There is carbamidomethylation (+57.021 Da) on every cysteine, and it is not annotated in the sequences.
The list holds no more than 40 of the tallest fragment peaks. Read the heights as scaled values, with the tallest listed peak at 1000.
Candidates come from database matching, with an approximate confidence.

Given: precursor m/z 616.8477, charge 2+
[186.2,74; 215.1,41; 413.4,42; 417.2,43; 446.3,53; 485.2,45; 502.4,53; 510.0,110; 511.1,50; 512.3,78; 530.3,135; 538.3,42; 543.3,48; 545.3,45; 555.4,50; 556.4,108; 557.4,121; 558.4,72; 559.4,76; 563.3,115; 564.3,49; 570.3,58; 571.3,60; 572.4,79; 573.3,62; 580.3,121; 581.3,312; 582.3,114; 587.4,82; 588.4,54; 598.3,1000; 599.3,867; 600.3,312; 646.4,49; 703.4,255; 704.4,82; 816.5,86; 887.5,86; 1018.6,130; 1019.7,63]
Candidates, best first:
#1 TLMALGSLAVT[Formyl]K: 0.85
PTMs: formylation on T11; Formula: C54H97N13O17S; Error: -3.1 ppm; Intensity explained: 29%; Bonds covered: 7 of 11; Protein match: Transgelin (TAGLN, Q01995)
Explained peaks: 446.3 = y4, 559.4 = y5, 703.4 = y7, 816.5 = y8, 887.5 = y9, 1018.6 = y10, 510.0 = y10^2+, 215.1 = b2, 417.2 = b4, 530.3 = b5, 587.4 = b6, 557.4 = y11-H2O^2+, 512.3 = b5-H2O, 570.3 = b6-NH3, 502.4 = a5, 704.4 = y7 isotope, 1019.7 = y10 isotope

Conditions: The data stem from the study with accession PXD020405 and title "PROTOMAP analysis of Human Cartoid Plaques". The biological source of the sample is Homo sapiens. Sample details: material: carotid atherosclerotic plaque tissue; clinical group: carotid atherosclerosis; method: SDS-PAGE in-gel tryptic digest, label-free LC-MS/MS; fraction: gel band 20. The peptides come from proteins digested with trypsin. Spectra were acquired by CID fragmentation. Low-resolution MS/MS; allow 0.5 m/z on fragment masses.